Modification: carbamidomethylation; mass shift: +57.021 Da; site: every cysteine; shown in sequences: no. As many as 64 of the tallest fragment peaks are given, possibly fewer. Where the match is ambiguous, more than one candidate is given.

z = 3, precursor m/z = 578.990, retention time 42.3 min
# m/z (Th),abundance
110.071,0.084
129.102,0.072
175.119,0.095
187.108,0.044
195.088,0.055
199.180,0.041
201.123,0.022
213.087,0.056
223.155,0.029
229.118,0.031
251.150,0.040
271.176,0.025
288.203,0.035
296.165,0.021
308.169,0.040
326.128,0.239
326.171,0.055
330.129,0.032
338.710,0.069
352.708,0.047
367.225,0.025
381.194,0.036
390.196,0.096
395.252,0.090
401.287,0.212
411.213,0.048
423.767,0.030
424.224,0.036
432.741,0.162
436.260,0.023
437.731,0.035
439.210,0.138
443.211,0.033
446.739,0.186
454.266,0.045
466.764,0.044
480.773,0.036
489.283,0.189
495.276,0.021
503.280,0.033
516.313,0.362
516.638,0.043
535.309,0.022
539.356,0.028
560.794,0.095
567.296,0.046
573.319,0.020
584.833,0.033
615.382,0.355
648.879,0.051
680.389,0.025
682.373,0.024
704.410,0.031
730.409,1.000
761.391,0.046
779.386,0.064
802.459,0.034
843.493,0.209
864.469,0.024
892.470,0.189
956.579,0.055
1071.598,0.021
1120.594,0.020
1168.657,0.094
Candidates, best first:
1) MGHIKPDLIDVDLIR 99%
PTMs: none | Monoisotopic mass: 1733.9498 Da | Backbone bonds with an ion: 13 of 14 | Neutral mass: 1733.948 Da | Stretches of unproven order: G2-H3
Labelled peaks: Imm-H at 110.071, y1 at 175.119, int. GH at 195.088, int. DL-CO at 201.123, int. PD at 213.087, int. HI-CO at 223.155, int. DL at 229.118, int. HI at 251.150, y2-NH3 at 271.176, y2 at 288.203, b3 at 326.128, int. PDL at 326.171, int. DVD at 330.129, b7-H2O 2+ at 381.194, b7 2+ at 390.196, y3 at 401.287, b8-H2O 2+ at 437.731, b4 at 439.210, int. IDVD at 443.211, b8 2+ at 446.739, int. IKPD at 454.266, b9 2+ at 503.280, y4 at 516.313, y14 3+ at 535.309, b10 2+ at 560.794, precursor-NH3 3+ at 573.319, y10 2+ at 584.833, y5 at 615.382, y11 2+ at 648.879, y6 at 730.409, b7 at 779.386, y14 2+ at 802.459, y7 at 843.493, a8 at 864.469, b8 at 892.470, y8 at 956.579, y9 at 1071.598, y10 at 1168.657

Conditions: Recorded for this sample: run type: standard. Fragmented using HCD. Source: synthetic peptides.